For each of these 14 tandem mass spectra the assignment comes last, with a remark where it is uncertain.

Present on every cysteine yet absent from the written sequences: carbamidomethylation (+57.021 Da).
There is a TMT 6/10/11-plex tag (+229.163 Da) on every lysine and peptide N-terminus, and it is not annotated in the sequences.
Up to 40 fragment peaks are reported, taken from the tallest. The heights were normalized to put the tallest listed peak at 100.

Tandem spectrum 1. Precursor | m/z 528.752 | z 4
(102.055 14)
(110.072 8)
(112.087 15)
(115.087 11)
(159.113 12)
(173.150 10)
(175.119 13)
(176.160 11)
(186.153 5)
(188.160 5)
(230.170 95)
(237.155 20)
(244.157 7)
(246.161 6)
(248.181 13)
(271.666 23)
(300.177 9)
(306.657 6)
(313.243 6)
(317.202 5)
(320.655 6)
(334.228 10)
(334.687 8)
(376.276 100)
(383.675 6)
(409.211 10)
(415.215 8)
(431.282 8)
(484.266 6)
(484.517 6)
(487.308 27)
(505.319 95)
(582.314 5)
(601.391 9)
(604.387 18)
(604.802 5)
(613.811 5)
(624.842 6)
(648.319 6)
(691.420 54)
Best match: SRS(+79.97)GS(+79.97)QGRTDSVEK
How sure: 0.85
Alternatives: SRS(+79.97)GSQGRTDS(+79.97)VEK (0.10)
Modified residues: phosphorylation on S3 and phosphorylation on S5
Intensity explained: 72%
From protein: Pre-mRNA-splicing factor 38B (PRPF38B, Q5VTL8)
Protein positions: 471-484
Taxon: Homo sapiens
Fragment annotation for the first candidate:
102.055 → E immonium
112.087 → R-NH3 immonium
230.170 → intact tag
237.155 → b2^2
244.157 → y2-H2O^2
271.666 → b3-H3PO4^2
300.177 → b4-H3PO4^2
317.202 → b1
320.655 → b3^2
376.276 → y1
383.675 → b5-H3PO4^2
487.308 → y2-H2O
505.319 → y2
604.387 → y3
624.842 → y9^2
691.420 → y4

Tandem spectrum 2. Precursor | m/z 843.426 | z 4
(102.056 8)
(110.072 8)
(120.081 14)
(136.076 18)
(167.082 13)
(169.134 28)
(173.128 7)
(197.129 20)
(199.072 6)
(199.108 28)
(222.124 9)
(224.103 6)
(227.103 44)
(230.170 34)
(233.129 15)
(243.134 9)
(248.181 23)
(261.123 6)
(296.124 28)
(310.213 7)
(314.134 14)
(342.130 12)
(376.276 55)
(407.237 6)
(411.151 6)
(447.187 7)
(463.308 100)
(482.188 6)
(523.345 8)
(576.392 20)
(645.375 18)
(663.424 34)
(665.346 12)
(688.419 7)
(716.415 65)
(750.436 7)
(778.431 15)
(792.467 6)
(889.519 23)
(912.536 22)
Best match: no peptide assigned

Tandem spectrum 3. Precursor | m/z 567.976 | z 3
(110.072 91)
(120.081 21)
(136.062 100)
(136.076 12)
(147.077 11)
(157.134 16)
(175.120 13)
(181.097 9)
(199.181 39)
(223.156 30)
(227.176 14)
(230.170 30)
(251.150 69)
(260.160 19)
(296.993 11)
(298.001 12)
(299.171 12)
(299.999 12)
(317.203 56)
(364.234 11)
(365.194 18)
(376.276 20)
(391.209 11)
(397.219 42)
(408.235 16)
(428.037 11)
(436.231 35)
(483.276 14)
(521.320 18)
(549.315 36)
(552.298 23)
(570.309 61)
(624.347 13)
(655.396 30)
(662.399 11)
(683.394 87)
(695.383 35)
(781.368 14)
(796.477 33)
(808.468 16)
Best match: SPS(+79.97)SLLIANLHLQ
How sure: 0.60
Alternatives: SPSS(+79.97)LLIANLHLQ (0.35)
From protein: Protein FAM91A1 (FAM91A1, Q658Y4)
Protein positions: 826-838
Taxon: Homo sapiens
Fragment annotation for the first candidate:
110.072 → H immonium
147.077 → y1
199.181 → int. LL-CO
223.156 → int. LH-CO
227.176 → int. LL
230.170 → intact tag
251.150 → int. LH
260.160 → y2
299.171 → int. IAN
317.203 → b1
364.234 → int. LHL
365.194 → int. NLH
397.219 → y3
436.231 → int. ANLH
483.276 → b3-H3PO4
570.309 → b4-H3PO4
624.347 → y5
683.394 → b5-H3PO4
695.383 → y6
781.368 → b5
796.477 → b6-H3PO4
808.468 → y7

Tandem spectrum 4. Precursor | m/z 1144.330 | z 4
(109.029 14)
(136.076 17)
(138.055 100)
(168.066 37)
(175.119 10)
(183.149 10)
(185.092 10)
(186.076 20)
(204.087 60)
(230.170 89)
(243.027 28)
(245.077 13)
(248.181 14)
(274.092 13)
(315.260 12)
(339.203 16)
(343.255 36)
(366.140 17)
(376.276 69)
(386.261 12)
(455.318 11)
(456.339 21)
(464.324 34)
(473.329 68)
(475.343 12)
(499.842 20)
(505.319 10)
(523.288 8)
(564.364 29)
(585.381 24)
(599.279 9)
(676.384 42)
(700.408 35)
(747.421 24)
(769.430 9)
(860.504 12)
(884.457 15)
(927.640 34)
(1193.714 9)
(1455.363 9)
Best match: no reliable match

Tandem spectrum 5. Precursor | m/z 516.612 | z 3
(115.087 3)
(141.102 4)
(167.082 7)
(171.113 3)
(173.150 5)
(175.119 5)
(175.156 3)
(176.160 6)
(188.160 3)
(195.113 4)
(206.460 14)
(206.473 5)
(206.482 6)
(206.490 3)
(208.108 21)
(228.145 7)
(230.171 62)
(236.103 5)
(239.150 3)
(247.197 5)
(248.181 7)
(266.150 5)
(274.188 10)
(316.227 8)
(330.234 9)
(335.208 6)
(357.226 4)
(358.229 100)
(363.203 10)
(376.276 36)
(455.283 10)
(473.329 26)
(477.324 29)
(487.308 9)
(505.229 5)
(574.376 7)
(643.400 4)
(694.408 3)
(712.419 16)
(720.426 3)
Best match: QPPPASS(+79.97)PTK
How sure: 0.85
Alternatives: QPPPAS(+79.97)SPTK (0.15)
Modified residues: phosphorylation on S7
Intensity explained: 58%
From protein: Beta/gamma crystallin domain-containing protein 1 (CRYBG1, Q9Y4K1)
Protein positions: 505-514
Taxon: Homo sapiens
Fragment annotation for the first candidate:
195.113 → int. PP
230.171 → intact tag
266.150 → int. PPA
330.234 → a1
358.229 → b1
363.203 → int. PPPA
376.276 → y1
455.283 → b2
477.324 → y2
574.376 → y3
643.400 → y4-H3PO4
720.426 → b5

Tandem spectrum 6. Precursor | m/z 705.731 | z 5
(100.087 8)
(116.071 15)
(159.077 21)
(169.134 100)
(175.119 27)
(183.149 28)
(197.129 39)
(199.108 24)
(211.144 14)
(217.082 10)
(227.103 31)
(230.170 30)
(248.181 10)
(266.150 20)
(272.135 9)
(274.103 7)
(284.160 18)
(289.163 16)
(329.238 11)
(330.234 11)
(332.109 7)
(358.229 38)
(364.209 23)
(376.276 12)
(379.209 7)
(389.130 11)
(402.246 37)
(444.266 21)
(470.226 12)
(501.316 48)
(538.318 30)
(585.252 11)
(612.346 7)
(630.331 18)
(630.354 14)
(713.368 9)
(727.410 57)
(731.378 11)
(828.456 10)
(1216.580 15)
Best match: no peptide assigned

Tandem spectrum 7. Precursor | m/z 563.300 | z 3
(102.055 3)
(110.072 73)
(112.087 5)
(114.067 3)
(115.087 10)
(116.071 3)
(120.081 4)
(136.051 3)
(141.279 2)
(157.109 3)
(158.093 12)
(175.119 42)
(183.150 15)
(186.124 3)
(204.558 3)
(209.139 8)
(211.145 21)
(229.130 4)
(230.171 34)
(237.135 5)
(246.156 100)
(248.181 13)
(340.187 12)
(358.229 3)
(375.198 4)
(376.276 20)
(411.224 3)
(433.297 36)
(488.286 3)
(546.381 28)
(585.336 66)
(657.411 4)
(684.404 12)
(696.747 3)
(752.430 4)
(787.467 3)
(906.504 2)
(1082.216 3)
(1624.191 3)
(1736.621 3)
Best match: NRTS(+79.97)VHVPLEAR
How sure: 0.75
Alternatives: NRT(+79.97)SVHVPLEAR (0.20)
From protein: Fibroblast growth factor receptor substrate 2 (FRS2, Q8WU20)
Protein positions: 208-219
Taxon: Homo sapiens
Fragment annotation for the first candidate:
102.055 → E immonium
110.072 → H immonium
112.087 → R-NH3 immonium
157.109 → y1-H2O
158.093 → y1-NH3
175.119 → y1
183.150 → int. PL-CO
209.139 → int. VH-CO
211.145 → int. PL
229.130 → y2-NH3
230.171 → intact tag
237.135 → int. VH
246.156 → y2
340.187 → int. PLE
375.198 → y3
411.224 → int. PLEA
488.286 → y4
585.336 → y5
684.404 → y6
906.504 → b6-H3PO4

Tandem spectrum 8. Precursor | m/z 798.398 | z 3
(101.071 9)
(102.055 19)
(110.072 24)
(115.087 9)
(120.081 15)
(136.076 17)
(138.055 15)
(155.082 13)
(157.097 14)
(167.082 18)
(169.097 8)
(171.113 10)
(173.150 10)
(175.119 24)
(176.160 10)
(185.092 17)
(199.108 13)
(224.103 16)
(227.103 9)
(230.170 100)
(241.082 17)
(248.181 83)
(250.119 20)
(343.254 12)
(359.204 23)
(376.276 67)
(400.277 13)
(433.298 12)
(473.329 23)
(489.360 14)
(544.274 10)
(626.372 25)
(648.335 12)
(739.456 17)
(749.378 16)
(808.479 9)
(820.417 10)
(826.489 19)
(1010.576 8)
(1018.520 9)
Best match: LGPELSPSPTS(+79.97)PTATSTTPSR
How sure: 0.85
Alternatives: LGPELSPSPT(+79.97)SPTATSTTPSR (0.10); LGPELSPS(+79.97)PTSPTATSTTPSR (0.05)
Modified residues: phosphorylation on S11
Intensity explained: 41%
From protein: mRNA decay activator protein ZFP36 (ZFP36, P26651)
Protein positions: 83-103
Taxon: Homo sapiens
Fragment annotation for the first candidate:
102.055 → E immonium
175.119 → y1
230.170 → intact tag
343.254 → b1
359.204 → y3
400.277 → b2
544.274 → y5-NH3
626.372 → b4
648.335 → y6
739.456 → b5
749.378 → y7
808.479 → b6-H2O
820.417 → y8
826.489 → b6
1010.576 → b8
1018.520 → y10

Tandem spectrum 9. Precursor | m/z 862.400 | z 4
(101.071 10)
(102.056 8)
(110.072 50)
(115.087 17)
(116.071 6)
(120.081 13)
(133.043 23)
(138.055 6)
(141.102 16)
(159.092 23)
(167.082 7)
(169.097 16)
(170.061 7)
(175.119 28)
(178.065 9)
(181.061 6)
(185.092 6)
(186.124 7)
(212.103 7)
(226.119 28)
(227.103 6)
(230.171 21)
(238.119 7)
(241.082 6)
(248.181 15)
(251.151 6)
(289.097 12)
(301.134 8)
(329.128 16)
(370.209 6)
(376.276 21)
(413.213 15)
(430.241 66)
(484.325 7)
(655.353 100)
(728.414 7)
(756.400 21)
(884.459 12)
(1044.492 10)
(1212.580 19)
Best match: no confident match

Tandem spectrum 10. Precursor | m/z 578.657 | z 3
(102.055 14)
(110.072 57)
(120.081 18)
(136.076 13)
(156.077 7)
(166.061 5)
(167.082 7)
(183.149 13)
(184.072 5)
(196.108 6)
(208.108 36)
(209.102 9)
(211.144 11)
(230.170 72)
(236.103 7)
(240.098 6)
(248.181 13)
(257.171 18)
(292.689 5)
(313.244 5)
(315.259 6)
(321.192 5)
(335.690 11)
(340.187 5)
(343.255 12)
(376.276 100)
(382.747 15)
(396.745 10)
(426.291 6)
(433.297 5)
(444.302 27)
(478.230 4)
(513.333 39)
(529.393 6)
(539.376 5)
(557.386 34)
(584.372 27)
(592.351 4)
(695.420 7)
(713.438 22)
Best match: LTISS(+79.97)PLEAHK
How sure: 0.80
Alternatives: LTIS(+79.97)SPLEAHK (0.15)
From protein: Splicing factor 3B subunit 3 (SF3B3, Q15393)
Protein positions: 152-162
Taxon: Homo sapiens
Fragment annotation for the first candidate:
102.055 → E immonium
110.072 → H immonium
183.149 → int. PL-CO
209.102 → int. AH
211.144 → int. PL
230.170 → intact tag
257.171 → y2^2
292.689 → y3^2
315.259 → a1
340.187 → int. PLE
343.255 → b1
376.276 → y1
426.291 → b2-H2O
444.302 → b2
513.333 → y2
529.393 → a3
539.376 → b3-H2O
557.386 → b3
584.372 → y3

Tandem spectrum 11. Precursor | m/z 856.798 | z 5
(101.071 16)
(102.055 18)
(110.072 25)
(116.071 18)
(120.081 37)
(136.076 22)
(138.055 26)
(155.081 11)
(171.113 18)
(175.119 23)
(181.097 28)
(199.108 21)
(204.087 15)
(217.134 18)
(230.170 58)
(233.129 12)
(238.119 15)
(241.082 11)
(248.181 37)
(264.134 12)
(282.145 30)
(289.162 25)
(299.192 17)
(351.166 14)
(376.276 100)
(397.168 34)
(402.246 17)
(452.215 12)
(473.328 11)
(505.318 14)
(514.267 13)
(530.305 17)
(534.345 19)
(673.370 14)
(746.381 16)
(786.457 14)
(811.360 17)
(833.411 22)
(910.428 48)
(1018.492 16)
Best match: unidentified

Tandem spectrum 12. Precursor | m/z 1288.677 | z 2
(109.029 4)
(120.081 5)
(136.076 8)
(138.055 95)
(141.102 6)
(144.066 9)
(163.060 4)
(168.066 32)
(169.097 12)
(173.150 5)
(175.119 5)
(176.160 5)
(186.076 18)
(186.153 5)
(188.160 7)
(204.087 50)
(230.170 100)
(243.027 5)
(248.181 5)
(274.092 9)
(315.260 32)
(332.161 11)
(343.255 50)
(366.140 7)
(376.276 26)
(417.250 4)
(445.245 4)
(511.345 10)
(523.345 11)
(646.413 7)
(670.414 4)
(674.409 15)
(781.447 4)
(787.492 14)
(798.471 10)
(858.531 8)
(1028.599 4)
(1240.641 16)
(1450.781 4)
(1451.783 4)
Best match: LPAYLATS(+79.97)PIPTEDQFFK
How sure: 0.75
Alternatives: LPAYLAT(+79.97)SPIPTEDQFFK (0.25)
From protein: Phosphatidate phosphatase LPIN2 (LPIN2, Q92539)
Protein positions: 99-116
Taxon: Homo sapiens
Fragment annotation for the first candidate:
120.081 → F immonium
136.076 → Y immonium
230.170 → intact tag
315.260 → a1
332.161 → int. PAY
343.255 → b1
376.276 → y1
445.245 → int. PAYL
511.345 → b3
523.345 → y2
646.413 → a4
670.414 → y3
674.409 → b4
781.447 → y4-NH3
787.492 → b5
798.471 → y4
858.531 → b6
1028.599 → b8-H3PO4
1240.641 → y8
1450.781 → y10
1451.783 → y10+i

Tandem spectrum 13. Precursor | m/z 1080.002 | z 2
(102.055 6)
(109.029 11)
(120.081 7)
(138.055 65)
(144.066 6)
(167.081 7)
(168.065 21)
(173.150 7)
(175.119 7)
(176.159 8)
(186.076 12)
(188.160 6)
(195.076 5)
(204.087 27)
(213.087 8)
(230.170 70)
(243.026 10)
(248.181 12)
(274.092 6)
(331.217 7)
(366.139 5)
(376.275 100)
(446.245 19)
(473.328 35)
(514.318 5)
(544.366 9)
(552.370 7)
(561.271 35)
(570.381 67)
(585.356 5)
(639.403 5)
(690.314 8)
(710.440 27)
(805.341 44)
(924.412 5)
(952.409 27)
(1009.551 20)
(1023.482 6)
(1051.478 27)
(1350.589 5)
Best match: TDDEDFVPSDAS(+79.97)PPK as its M+1 isotope
How sure: 0.99
Modified residues: phosphorylation on S12
Intensity explained: 69%
From protein: DNA topoisomerase 2-alpha (TOP2A, P11388)
Protein positions: 1343-1357
Taxon: Homo sapiens
Fragment annotation:
102.055 → E immonium
120.081 → F immonium
230.170 → intact tag
331.217 → b1
376.275 → y1
446.245 → b2
473.328 → y2
552.370 → y3-H2O
561.271 → b3
570.381 → y3
639.403 → y4-H3PO4
690.314 → b4
710.440 → y5-H3PO4
805.341 → b5
924.412 → a6
952.409 → b6
1009.551 → y8-H3PO4
1023.482 → a7
1051.478 → b7
1350.589 → b10

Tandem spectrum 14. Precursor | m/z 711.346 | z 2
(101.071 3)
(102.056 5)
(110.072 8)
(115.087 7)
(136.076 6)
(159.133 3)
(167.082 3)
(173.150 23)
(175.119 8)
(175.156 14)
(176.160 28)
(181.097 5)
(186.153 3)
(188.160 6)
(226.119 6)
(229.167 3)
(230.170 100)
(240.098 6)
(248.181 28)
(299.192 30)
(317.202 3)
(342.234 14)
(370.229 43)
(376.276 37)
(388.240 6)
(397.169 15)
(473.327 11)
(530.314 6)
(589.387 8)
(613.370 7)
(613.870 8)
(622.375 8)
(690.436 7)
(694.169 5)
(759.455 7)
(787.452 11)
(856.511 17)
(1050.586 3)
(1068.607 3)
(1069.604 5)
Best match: S(+79.97)APS(+79.97)TGGVK
How sure: 0.95
Modified residues: phosphorylation on S1 and phosphorylation on S4
Intensity explained: 45%
From protein: Histone H3.3 (H3-3A, P84243)
Protein positions: 29-37
Taxon: Homo sapiens
Fragment annotation:
230.170 → intact tag
370.229 → b2-H3PO4
376.276 → y1
397.169 → b1
589.387 → y4
690.436 → y5
759.455 → y6-H3PO4
856.511 → y7-H3PO4

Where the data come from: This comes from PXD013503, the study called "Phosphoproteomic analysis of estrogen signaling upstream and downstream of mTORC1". This one is from Homo sapiens. Which instrument? Q Exactive.